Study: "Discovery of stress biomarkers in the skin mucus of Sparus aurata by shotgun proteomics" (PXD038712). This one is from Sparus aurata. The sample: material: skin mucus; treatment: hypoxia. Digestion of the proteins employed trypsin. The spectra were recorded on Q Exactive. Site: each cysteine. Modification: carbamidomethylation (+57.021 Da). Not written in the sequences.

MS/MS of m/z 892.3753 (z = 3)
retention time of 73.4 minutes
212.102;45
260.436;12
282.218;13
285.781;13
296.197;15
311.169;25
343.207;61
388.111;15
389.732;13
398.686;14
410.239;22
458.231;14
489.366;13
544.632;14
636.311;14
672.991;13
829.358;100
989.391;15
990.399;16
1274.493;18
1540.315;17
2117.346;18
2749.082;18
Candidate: VTIPNVVCGDGCEGNNCPNCDPAR (prob. 0.60)
Precursor neutral mass: 2674.104 Da
Peak annotations:
212.102;45 internal PN
260.436;12 n/a
282.218;13 n/a
285.781;13 n/a
296.197;15 b3-H2O
311.169;25 internal PNV
343.207;61 y3
388.111;15 n/a
389.732;13 n/a
398.686;14 n/a
410.239;22 internal PNVV
458.231;14 y4
489.366;13 n/a
544.632;14 n/a
636.311;14 n/a
672.991;13 n/a
829.358;100 y7
989.391;15 y8
990.399;16 y8+i
1274.493;18 y11
1540.315;17 n/a
2117.346;18 n/a
2749.082;18 n/a